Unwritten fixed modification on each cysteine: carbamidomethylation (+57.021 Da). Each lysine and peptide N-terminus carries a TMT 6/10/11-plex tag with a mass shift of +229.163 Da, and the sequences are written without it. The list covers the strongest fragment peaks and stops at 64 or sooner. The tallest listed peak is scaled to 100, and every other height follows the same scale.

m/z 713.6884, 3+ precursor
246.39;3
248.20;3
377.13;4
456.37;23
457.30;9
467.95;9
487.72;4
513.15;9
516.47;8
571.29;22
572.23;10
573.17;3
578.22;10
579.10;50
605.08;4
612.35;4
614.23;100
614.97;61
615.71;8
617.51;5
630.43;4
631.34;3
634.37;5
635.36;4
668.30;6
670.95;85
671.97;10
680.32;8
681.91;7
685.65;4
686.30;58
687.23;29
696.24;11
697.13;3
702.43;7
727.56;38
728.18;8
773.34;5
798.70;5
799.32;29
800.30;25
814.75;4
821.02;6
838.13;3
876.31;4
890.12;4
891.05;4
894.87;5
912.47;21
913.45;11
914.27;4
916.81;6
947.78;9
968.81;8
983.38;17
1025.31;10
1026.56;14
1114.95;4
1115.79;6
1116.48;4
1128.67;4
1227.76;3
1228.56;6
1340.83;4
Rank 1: FMEDCIMALLDDPLAR, confident, 99%
PTMs: only the fixed ones; Elemental formula: C90[13C]4H152N21[15N]O28S3; Theoretical neutral mass: 2138.0413 Da; Mass error: +1.0 ppm; Cleavages seen: 9 of 15; Protein's organism: Paratrimastix pyriformis; Stretches of unproven order: M2-C5, A8-L9, P13-L14, A15-R16
Explained peaks:
456.37 y4
571.29 y5
686.30 y6
799.32 y7
1227.76 y11
377.13 b1
1025.31 b6
513.15 b6^2+
579.10 b7^2+
670.95 b9^2+
727.56 b10^2+
947.78 b14^2+
668.30 y6-H2O
614.23 b8^2+ or y11^2+
912.47 y8 or b5
983.38 y9 or b15^2+
457.30 y4 13C
572.23 y5 13C
687.23 y6 13C

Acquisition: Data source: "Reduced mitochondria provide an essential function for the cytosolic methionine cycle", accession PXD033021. The material is from Paratrimastix pyriformis. Proteolysis: trypsin. Peptides were fragmented with CID and the spectra were recorded on Orbitrap Fusion. MS2 resolution: low (0.5 m/z tolerance).